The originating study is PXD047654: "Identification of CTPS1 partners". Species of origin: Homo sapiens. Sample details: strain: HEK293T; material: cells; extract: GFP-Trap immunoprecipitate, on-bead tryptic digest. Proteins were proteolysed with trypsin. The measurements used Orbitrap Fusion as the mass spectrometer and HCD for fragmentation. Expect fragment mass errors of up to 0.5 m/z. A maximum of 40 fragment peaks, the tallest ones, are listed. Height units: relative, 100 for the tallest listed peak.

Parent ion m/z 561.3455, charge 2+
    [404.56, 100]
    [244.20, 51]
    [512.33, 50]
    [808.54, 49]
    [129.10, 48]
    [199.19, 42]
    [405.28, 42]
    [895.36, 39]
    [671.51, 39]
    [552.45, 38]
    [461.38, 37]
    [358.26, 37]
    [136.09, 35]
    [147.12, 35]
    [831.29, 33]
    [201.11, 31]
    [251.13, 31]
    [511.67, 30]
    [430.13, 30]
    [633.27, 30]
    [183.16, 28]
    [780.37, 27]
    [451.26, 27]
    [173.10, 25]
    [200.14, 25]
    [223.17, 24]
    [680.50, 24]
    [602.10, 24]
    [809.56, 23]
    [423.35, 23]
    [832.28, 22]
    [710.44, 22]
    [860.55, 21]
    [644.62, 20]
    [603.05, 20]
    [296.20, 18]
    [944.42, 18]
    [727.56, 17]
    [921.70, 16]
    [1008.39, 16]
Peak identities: 129.10 = y1-18; 147.12 = y1; 173.10 = a2; 183.16 = b2-18; 201.11 = b2; 244.20 = y2; 296.20 = b3-18; 430.13 = y3; 451.26 = b4; 461.38 = y7^2; 552.45 = p-18^2; 671.51 = y5; 808.54 = y6; 809.56 = y6 13C; 860.55 = b7-18; 921.70 = y7
Interpretation: VTLHIKWPK
Assignment confidence: 99%
Also possible: -
Mods: none
Theoretical neutral mass: 1120.6757 Da
Precursor error: +0.7 ppm
Bond coverage: 6 of 8
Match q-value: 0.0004
Species: Homo sapiens
Measured neutral mass: 1120.676 Da
Residues whose order the peaks leave open: V1-T2, I5-K6